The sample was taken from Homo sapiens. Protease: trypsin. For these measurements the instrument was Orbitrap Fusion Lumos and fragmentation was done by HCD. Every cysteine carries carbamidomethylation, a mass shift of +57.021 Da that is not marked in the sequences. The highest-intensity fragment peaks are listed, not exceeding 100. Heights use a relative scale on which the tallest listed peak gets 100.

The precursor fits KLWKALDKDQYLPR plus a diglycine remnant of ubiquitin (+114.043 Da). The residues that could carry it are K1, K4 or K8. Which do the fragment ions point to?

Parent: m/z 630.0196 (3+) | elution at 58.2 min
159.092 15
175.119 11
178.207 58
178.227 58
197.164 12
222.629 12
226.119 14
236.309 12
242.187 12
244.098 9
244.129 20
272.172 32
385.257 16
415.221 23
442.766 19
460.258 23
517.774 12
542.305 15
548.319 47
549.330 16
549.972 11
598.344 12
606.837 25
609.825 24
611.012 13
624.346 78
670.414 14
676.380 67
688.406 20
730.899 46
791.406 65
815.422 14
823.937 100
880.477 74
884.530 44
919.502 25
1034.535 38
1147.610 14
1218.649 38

Take y11²⁺ at 730.899, y12²⁺ at 823.937 and y13²⁺ at 880.477: this evidence fits K4 and not K1. There is a fit between y7 at 919.502, y8 at 1034.535 and y10 at 1218.649 and K4, and none between y7 at 919.502, y8 at 1034.535 and y10 at 1218.649 and K8. Position of the modification: K4. Written out: KLWK(+114.04)ALDKDQYLPR.

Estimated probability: 99%
Labelled peaks: {"823.94": "y12²⁺", "624.35": "parent-NH3³⁺", "880.48": "y13²⁺", "676.38": "y5", "791.41": "y6", "548.32": "y4", "730.90": "y11²⁺", "1034.54": "y8", "1218.65": "y10", "272.17": "y2", "606.84": "b9²⁺", "919.50": "y7", "609.83": "y10²⁺", "460.26": "y7²⁺", "244.13": "DK internal", "385.26": "y3", "549.33": "b8²⁺", "159.09": "Imm-W", "1147.61": "y9", "815.42": "y12-NH3²⁺", "670.41": "b4", "517.77": "y8²⁺", "242.19": "b2", "175.12": "y1"}